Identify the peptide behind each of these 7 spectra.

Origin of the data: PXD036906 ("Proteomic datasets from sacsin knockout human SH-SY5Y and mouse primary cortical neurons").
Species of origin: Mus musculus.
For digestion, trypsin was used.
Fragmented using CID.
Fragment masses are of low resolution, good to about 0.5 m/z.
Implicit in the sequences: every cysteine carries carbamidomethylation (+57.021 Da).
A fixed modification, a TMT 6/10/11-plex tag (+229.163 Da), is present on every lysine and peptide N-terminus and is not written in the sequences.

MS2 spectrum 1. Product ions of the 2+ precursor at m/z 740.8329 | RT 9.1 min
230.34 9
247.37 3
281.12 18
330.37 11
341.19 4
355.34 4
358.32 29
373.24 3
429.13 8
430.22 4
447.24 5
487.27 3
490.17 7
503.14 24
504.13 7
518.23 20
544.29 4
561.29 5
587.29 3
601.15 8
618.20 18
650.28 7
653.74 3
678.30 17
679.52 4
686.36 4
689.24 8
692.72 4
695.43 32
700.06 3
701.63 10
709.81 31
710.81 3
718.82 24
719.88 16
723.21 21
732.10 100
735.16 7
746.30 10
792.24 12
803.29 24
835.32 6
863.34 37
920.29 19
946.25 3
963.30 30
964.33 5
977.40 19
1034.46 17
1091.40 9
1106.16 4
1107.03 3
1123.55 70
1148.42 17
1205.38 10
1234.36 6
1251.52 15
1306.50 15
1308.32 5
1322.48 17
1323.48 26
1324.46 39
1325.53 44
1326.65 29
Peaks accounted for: y5 447.24 | y7 +GG 561.29 | y7++ 281.12 | y8 +G 618.20 | y9 +A 689.24 | y10 +G 746.30 | y11 +G 803.29 | y12 +C 963.30 | y13 +C 1123.55 | b1 +Q 358.32 | b2 +C 518.23 | b3 +C 678.30 | b4 +G 735.16 | b5 +G 792.24 | b6 +A 863.34 | b7 +G 920.29 | b8 +G 977.40 | b9 +G 1034.46 | b10 +G 1091.40 | b11 +G 1148.42 | b12 +G 1205.38 | b13 +T 1306.50 | y4-NH3 373.24 | y5-H2O 429.13 | y6-NH3 487.27 | y7-NH3 544.29 | y8-NH3 601.15 | y12-NH3 946.25 | a1 330.37 | a2 490.17 | a3 650.28 | a6 835.32 | precursor-H2O++ 732.10 | y12 13C 964.33
Matches:
* QCCGGAGGGGGGTR (confidence 0.99)
Modified residues: only the fixed ones | Explained intensity: 59% | Cleavages seen: 13 of 13 | From protein: AP-4 complex accessory subunit RUSC2 (Rusc2, Q80U22) | Protein's organism: Mus musculus

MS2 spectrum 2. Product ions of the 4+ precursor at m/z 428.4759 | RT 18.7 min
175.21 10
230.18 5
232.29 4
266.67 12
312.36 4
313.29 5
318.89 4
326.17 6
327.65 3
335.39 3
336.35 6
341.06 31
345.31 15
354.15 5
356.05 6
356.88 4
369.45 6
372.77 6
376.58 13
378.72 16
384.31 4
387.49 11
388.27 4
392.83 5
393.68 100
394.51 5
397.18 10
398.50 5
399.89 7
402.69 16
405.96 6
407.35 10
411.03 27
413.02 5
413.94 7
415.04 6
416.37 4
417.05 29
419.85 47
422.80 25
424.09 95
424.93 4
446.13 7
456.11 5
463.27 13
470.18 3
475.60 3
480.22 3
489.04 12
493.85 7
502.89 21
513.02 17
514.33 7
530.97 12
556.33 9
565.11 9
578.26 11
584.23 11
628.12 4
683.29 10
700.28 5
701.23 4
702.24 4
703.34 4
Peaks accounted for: y2 +SK 463.27 | y3 +D 578.26 | y5++ +HE 422.80 | y6++ +D 480.22 | y7++ +T 530.97 | b4 514.33 | b8++ 502.89 | b9+++ +E 378.72 | b10+++ +D 417.05 | precursor-H2O++++ 424.09
Matches:
* GGIGHTDHEDSK (confidence 0.99)
Modified residues: only the fixed ones | Explained intensity: 30% | Cleavages seen: 7 of 11 | From protein: Isoform 2 of Zinc finger protein 277 (Znf277, E9Q6D6-2) | Protein's organism: Mus musculus

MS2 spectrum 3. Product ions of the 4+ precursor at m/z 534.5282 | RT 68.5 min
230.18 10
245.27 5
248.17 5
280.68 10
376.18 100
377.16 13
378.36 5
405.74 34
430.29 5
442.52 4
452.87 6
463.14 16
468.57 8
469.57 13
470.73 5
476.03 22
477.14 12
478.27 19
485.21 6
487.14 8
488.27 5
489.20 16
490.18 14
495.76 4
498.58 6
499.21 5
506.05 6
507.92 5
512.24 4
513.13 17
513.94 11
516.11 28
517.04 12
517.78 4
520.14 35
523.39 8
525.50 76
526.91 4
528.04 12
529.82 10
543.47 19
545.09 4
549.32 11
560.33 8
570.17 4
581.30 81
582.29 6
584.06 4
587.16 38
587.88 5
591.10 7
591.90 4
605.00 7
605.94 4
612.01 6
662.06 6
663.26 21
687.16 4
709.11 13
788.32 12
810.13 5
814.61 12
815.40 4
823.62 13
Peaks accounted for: y1 +K 376.18 | y3 +AI 560.33 | y3++ 280.68 | y10++ 663.26 | b5 709.11 | b6++ +T 405.74 | b13++ 788.32 | y2 or b3 489.20 | b14++ or y13++ 823.62 | y1 13C 377.16
Matches:
* SDGGYTYDTSDLAAIK (confidence 0.99)
Modified residues: only the fixed ones | Explained intensity: 27% | Cleavages seen: 4 of 15 | From protein: Arginine--tRNA ligase, cytoplasmic (Rars1, Q9D0I9) | Protein's organism: Mus musculus

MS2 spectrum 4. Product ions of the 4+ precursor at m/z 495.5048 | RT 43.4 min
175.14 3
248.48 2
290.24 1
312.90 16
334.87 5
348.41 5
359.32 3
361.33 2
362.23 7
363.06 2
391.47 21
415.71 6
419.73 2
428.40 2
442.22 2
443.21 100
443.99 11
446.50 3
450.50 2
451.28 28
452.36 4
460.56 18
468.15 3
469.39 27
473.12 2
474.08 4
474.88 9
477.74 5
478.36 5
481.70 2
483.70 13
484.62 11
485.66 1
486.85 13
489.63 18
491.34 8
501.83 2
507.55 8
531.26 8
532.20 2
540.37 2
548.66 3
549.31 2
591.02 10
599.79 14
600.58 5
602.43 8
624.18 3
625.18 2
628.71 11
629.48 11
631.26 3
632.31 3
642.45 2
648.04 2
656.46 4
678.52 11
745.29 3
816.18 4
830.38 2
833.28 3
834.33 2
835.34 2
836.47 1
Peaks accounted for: y1 +R 175.14 | y5 531.26 | y7++ +IH 391.47 | y11++ 628.71 | y12++ +V 678.52 | b1 +E 359.32 | b3 +HQ 624.18 | b3++ 312.90 | b8++ 599.79 | b9++ +I 656.46 | b10+++ +H 483.70 | y4-NH3 443.21 | b2-H2O 478.36 | b8-H2O++ 591.02 | precursor-H2O++++ 491.34 | y5 13C 532.20 | b3 13C 625.18
Matches:
* EHQVCVSEIHAVADR (confidence 0.99)
Modified residues: only the fixed ones | Explained intensity: 47% | Cleavages seen: 7 of 14 | From protein: Aftiphilin (Aftph, Q80WT5) | Protein's organism: Mus musculus

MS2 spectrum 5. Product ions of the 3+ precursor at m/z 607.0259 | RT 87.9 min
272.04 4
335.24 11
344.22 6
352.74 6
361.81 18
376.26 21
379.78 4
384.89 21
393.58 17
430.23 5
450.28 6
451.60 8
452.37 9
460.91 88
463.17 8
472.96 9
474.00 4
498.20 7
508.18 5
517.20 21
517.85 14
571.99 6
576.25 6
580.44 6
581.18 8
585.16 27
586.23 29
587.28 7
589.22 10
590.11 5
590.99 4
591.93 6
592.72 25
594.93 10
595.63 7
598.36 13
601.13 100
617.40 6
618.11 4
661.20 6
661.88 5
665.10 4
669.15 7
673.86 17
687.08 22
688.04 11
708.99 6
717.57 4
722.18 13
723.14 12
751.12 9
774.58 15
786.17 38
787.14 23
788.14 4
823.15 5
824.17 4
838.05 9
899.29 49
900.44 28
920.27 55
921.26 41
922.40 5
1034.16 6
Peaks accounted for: y2 +PR 272.04 | y3 +I 384.89 | y4 +I 498.20 | y5 +S 585.16 | y6 +H 722.18 | y7 +T 823.15 | y8 +P 920.27 | y8++ 460.91 | y9++ +L 517.20 | b3 +EIN 586.23 | b4 +T 687.08 | b5 +V 786.17 | b5++ 393.58 | b6 +L 899.29 | b10++ 661.20 | b12++ +II 774.58 | b4-H2O 669.15 | precursor-H2O+++ 601.13 | b3 13C 587.28 | b4 13C 688.04 | b5 13C 787.14 | b6 13C 900.44 | y8 13C 921.26
Matches:
* EINTVLPTHSIIPR (confidence 0.99)
Modified residues: only the fixed ones | Explained intensity: 65% | Cleavages seen: 10 of 13 | From protein: Nitric oxide-associated protein 1 (Noa1, Q9JJG9) | Protein's organism: Mus musculus

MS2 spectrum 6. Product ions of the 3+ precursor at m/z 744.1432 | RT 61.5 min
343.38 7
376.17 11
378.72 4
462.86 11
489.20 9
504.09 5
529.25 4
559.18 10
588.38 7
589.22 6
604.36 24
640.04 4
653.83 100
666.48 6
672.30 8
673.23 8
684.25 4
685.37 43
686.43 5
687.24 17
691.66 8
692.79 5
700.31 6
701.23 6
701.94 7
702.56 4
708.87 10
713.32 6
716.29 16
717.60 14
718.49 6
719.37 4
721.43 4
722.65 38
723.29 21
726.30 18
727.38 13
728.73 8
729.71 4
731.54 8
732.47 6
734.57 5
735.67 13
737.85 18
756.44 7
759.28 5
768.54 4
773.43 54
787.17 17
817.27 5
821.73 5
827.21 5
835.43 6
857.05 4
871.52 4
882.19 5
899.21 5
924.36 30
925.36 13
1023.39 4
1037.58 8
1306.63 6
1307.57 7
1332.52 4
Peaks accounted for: y1 +K 376.17 | y2 +L 489.20 | y3 +V 588.38 | y4 +P 685.37 | y5 +A 756.44 | y5++ 378.72 | y7 +PA 924.36 | y7++ 462.86 | y12++ 722.65 | b7++ 604.36 | b8 +V 1306.63 | b8++ 653.83 | b9++ +P 702.56 | b10++ +A 737.85 | b11++ +A 773.43 | b13++ +PV 871.52 | y12-H2O++ 713.32 | b10-H2O++ 728.73 | y4 13C 686.43 | y7 13C 925.36 | b8 13C 1307.57
Matches:
* ISKPPPEVPAAPVLK (confidence 0.99)
Modified residues: only the fixed ones | Explained intensity: 56% | Cleavages seen: 9 of 14 | From protein: Gamma-aminobutyric acid receptor subunit alpha-4 (Gabra4, Q9D6F4) | Protein's organism: Mus musculus

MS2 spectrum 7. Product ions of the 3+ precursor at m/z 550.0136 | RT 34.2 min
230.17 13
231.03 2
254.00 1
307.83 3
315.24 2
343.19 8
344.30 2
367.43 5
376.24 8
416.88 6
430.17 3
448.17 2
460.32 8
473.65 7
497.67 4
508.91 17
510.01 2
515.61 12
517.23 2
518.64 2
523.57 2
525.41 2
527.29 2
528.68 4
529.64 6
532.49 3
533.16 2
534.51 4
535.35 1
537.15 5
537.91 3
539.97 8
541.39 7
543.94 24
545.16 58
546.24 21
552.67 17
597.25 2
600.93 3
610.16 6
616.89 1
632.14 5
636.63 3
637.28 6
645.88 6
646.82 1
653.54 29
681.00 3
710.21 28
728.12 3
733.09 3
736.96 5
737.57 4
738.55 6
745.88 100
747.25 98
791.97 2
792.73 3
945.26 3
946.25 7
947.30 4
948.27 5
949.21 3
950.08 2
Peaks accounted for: y1 +K 376.24 | y4++ +SVK 460.32 | y5++ +P 508.91 | y6++ +S 552.67 | y8++ +SD 653.54 | b1 +L 343.19 | b2 +S 430.17 | b3 +D 545.16 | b3-H2O 527.29 | a1 315.24 | b3 13C 546.24
Matches:
* LSDSPSVKK (confidence 0.99)
Modified residues: only the fixed ones | Explained intensity: 28% | Cleavages seen: 6 of 8 | From protein: Polymerase delta-interacting protein 3 (Poldip3, Q8BG81) | Protein's organism: Mus musculus